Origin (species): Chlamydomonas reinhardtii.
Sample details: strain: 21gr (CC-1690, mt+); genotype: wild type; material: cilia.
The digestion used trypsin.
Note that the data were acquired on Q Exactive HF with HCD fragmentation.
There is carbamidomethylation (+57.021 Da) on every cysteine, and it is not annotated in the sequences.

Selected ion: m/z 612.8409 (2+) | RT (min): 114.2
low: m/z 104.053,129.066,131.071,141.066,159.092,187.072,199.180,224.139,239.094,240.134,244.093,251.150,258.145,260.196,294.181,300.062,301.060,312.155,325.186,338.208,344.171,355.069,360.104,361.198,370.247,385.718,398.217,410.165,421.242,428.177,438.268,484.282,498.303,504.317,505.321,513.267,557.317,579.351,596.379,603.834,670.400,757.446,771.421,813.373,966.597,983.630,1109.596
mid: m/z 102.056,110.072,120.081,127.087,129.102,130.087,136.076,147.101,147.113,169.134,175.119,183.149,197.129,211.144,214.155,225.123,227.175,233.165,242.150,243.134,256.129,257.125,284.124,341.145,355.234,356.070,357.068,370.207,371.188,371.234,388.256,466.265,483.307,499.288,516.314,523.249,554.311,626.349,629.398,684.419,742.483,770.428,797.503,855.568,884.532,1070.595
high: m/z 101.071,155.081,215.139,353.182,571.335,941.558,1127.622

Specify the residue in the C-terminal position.
Arginine [R].

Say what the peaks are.
y(1)+: 175.119
y(2)+: 361.198
y(4)+: 571.335
y(5)+: 684.419
y(6)+: 797.503
y(7)+: 884.532
y(8)+: 941.558
y(9)+: 1070.595
y(10)+: 1127.622
b(2)+: 155.081
b(3)+: 284.124
b(4)+: 341.145
b(5)+: 428.177
y(2)-NH3+: 344.171
y(4)-NH3+: 554.311
b(5)-H2O+: 410.165
b(6)-H2O+: 523.249
a(2)+: 127.087
a(3)+: 256.129
prec-H2O++: 603.834
int. GSL-H2O: 240.134
int. GEG: 244.093
int. GSL: 258.145
imm(E): 102.056
imm(W): 159.092

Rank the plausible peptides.
PGEGSLLPLWR (0.99)